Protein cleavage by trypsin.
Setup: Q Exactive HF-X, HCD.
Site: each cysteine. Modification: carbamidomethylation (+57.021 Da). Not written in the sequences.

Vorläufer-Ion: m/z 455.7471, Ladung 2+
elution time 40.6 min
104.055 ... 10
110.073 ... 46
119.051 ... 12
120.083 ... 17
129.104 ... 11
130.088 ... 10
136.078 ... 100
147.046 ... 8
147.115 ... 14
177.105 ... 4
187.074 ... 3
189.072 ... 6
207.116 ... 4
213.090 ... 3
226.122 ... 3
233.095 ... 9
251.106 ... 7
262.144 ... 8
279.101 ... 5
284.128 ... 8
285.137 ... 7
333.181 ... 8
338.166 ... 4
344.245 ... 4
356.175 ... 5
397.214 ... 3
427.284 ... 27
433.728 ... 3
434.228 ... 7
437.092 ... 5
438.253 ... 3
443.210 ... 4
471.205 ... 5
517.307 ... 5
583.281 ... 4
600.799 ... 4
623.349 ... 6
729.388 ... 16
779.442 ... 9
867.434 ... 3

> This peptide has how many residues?
8 residues long.

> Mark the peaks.
104.055 [imm M], 130.088 [y1-NH3], 136.078 [imm Y], 147.115 [y1], 189.072 [b2], 623.349 [y5], 779.442 [y7]

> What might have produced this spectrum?
MGVYALEK, strong

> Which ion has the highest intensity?
mz=136.078; ion=imm Y; description=the immonium ion of tyrosine